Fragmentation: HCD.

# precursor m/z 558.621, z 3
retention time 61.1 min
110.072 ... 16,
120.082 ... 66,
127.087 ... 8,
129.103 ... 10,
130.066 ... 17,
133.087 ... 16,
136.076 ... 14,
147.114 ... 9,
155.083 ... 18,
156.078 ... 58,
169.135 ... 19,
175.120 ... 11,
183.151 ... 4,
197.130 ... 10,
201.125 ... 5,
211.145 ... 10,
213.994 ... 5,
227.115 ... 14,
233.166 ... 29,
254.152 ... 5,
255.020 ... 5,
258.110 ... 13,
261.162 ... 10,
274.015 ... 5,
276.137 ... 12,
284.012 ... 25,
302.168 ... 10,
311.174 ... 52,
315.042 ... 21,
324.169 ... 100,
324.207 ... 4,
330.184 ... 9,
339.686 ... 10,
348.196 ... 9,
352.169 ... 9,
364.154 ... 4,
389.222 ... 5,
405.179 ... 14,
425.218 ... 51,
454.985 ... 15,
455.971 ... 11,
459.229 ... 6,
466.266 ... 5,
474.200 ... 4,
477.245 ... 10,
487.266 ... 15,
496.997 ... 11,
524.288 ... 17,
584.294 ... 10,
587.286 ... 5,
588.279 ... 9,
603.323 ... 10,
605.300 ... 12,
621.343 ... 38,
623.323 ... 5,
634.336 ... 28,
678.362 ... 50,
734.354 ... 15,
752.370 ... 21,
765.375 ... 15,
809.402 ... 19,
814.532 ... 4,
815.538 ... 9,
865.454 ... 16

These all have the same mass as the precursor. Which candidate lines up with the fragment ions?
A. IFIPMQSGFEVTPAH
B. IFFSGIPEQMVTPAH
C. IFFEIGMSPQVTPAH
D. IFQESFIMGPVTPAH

D

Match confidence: very strong, 99%
Annotation: imm(H) (110.072), imm(F) (120.082), internal GP-CO (127.087), internal GP (155.083), y1 (156.078), internal PV-CO (169.135), internal PV (197.130), internal VT (201.125), y2 (227.115), a2 (233.166), internal GPV (254.152), internal QE (258.110), b2 (261.162), internal FQ (276.137), y6-H2O 2+ (302.168), y6 2+ (311.174), y3 (324.169), internal SFI-H2O (330.184), y7 2+ (339.686), internal SFI (348.196), internal ESF (364.154), b3 (389.222), internal FQE (405.179), y4 (425.218), internal PVTPA (466.266), y5 (524.288), b5-H2O (587.286), y6-H2O (603.323), b5 (605.300), y6 (621.343), y7 (678.362), b6-H2O (734.354), b6 (752.370), y8 (809.402), b7 (865.454)